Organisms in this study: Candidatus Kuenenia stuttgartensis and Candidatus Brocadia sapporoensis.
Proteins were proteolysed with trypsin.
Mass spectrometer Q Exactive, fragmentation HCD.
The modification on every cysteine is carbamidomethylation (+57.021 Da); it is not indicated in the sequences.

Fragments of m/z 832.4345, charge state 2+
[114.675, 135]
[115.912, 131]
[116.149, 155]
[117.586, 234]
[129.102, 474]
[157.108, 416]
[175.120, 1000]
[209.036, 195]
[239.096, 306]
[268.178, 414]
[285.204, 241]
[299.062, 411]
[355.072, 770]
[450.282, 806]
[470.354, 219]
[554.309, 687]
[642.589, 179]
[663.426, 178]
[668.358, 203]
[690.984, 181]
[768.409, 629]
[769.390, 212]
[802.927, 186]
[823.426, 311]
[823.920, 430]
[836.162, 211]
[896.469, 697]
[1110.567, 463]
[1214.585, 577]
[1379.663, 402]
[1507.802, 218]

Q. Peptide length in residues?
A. The peptide has 13 residues.

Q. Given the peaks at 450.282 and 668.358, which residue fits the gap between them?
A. A residue mass of 218.069, that of tryptophan (W) with dioxidation, matches the observed gap of 218.076.

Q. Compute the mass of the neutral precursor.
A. Using (m/z − 1.00728) × 2, the mass is 1662.854 Da.

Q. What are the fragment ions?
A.
| m/z | ion |
|---|---|
| 175.120 | y1+ |
| 450.282 | y3+ |
| 668.358 | y4+ |
| 896.469 | y6+ |
| 1110.567 | y8+ |
| 1379.663 | y11+ |
| 285.204 | b2+ |
| 554.309 | b5+ |
| 768.409 | b7+ |
| 1214.585 | b10+ |
| 157.108 | y1-H2O+ |
| 268.178 | b2-NH3+ |
| 823.426 | precursor-H2O++ |
| 823.920 | precursor-NH3++ |

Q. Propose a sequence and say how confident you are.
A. RKPGDVDVEW(diox)FKR (90%)

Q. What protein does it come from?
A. Hydroxylamine oxidoreductase (hao, Q1PX48, Kuenenia stuttgartiensis), residues 507 to 519; the same sequence is also encoded elsewhere (other genes: 1).